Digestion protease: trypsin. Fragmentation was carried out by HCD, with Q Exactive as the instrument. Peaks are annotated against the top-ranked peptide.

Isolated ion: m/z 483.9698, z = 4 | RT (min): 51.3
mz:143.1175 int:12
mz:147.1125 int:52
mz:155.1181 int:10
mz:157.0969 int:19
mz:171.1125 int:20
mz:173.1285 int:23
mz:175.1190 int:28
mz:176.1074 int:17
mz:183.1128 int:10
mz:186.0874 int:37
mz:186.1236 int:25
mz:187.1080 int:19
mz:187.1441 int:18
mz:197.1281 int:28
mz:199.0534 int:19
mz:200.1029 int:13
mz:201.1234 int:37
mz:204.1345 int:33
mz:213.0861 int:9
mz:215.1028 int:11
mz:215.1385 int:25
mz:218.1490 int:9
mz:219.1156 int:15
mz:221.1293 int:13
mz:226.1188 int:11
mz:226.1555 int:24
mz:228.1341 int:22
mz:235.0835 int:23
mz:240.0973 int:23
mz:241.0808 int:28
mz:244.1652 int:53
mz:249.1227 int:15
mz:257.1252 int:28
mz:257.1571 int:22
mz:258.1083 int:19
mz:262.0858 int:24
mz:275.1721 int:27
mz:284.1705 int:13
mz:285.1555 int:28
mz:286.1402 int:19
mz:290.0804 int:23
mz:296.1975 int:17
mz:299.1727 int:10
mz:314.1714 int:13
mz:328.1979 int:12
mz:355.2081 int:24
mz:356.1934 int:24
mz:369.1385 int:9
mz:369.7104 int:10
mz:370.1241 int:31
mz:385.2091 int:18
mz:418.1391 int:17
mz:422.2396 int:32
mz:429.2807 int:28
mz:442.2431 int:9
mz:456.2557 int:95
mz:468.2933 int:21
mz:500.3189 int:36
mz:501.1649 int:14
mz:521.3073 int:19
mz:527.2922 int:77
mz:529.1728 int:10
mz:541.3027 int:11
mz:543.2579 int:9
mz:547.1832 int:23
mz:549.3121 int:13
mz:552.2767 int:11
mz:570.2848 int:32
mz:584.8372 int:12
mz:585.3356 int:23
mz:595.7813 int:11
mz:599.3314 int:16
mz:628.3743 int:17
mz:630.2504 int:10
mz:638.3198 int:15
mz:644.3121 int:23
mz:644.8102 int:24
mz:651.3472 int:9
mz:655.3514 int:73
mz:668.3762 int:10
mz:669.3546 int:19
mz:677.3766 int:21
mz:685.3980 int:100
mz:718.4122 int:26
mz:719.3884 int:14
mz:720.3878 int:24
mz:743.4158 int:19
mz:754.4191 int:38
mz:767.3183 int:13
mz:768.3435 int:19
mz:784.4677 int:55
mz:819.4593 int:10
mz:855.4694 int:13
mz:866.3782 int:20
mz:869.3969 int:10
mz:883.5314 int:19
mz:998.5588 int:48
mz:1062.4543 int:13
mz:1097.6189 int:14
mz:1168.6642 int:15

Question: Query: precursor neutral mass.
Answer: A neutral mass of 1931.850 Da follows from (m/z − 1.00728) × 4.

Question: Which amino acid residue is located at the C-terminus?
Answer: Lysine, i.e. K.

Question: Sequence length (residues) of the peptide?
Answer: 16 residues in total.

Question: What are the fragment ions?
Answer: 147.1125 (y1) | 204.1345 (y2) | 275.1721 (y3) | 422.2396 (y4) | 521.3073 (y5) | 595.7813 (y10^2) | 644.3121 (y11^2) | 290.0804 (b2) | 418.1391 (b3) | 547.1832 (b4) | 186.1236 (y2-H2O) | 187.1080 (y2-NH3) | 529.1728 (b4-H2O) | 262.0858 (a2) | 644.8102 (y11^2+i)

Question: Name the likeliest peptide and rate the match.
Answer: C[Carbamidomethyl]EQEVPKDC[Carbamidomethyl]EHVFAGK
Probability correct: 99%
Probably co-isolated: VGQAVDVVGQAGKPK [z=3] - 157.0969 (b2) | 244.1652 (y2) | 285.1555 (b3) | 356.1934 (b4) | 429.2807 (y4) | 500.3189 (y5) | 570.2848 (b6) | 628.3743 (y6) | 669.3546 (b7) | 685.3980 (y7) | 784.4677 (y8) | 883.5314 (y9) | 998.5588 (y10) | 1168.6642 (y12)